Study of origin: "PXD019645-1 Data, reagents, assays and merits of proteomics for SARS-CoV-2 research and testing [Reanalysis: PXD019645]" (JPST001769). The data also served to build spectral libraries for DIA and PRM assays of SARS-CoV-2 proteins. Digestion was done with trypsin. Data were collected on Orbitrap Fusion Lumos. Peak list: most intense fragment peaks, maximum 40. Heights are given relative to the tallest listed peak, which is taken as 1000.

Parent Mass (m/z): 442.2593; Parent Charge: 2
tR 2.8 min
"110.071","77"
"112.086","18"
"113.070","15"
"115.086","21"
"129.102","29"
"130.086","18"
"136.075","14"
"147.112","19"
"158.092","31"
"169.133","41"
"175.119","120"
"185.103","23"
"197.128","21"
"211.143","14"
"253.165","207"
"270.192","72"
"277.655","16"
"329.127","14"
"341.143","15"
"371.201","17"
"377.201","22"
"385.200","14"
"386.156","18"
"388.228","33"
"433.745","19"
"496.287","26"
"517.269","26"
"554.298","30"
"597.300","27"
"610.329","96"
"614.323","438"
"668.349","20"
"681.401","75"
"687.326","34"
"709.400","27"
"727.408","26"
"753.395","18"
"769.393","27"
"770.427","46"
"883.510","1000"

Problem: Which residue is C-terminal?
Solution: That is arginine (R).

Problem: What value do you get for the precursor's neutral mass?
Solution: The calculation (m/z − 1.00728) × 2 returns 882.504 Da.

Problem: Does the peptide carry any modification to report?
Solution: Nope.

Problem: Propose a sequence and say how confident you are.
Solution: LRPENVR, probability 0.99

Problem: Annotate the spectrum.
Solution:
precursor: 883.510
y5: 614.323
b2-NH3: 253.165
y1: 175.119
b5: 610.329
a6: 681.401
b2: 270.192
y6: 770.427
y3: 388.228
y1-NH3: 158.092
b6: 709.400
y5-NH3: 597.300
y4: 517.269
b4: 496.287
y6-NH3(2+): 377.201
precursor-NH3(2+): 433.745
y6-NH3: 753.395
R-NH3 immonium: 112.086
y3-NH3: 371.201
int PEN: 341.143

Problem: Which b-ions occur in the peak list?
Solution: b2, b4, b5 and b6.

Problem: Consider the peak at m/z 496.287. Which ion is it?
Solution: The signal at m/z 496.287 is annotated b4: the first 4 residues (LRPE), charge 1+.